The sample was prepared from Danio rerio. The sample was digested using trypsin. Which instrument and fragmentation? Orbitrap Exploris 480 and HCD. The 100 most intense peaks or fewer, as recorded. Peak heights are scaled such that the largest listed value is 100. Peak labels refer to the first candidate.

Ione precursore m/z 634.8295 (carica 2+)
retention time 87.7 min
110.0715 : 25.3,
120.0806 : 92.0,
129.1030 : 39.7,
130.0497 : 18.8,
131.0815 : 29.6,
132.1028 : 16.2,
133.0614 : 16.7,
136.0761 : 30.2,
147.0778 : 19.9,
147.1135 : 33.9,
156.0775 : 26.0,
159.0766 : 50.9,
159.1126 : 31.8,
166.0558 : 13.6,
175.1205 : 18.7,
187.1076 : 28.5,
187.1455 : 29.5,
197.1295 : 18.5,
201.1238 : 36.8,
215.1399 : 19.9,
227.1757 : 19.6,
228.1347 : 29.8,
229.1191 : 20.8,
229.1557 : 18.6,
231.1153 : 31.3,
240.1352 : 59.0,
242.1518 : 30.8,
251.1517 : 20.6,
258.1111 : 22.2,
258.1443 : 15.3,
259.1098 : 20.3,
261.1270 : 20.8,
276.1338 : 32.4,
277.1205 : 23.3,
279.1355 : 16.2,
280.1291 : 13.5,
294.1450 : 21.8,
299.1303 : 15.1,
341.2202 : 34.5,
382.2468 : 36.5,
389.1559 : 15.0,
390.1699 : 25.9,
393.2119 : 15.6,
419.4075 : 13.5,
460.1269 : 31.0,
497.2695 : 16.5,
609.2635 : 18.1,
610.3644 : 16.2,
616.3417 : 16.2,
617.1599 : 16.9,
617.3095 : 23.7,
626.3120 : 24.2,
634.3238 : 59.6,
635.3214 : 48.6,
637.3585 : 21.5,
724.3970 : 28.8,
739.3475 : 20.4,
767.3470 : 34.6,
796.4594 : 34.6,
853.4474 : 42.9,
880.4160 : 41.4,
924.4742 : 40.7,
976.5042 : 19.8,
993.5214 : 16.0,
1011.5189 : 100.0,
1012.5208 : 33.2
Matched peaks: imm(H) 110.07, a2+ 131.08, y1+ 132.10, b2+ 159.08, y2-H2O+ 227.18, b3-H2O+ 240.14, b3+ 258.14, y3+ 382.25, y4+ 497.27, y5+ 610.36, parent-NH3++ 626.31, y6+ 724.40, y7+ 853.45, y8+ 924.47, y9-H2O+ 993.52, y9+ 1011.52, y9+ isotope 1012.52
Proposed sequence: ASVSAENIDHIL (99%)
PTMs: none; Chemical formula: C54H89N15O20; Calculated mass: 1267.6408 Da; Share of listed intensity explained: 30%; Source protein: Zgc:85777 (zgc:85777, Q6NWF0); Location: 40-51; Taxon: Danio rerio; Measured neutral mass: 1267.644 Da; Termini: one end was not made by the enzyme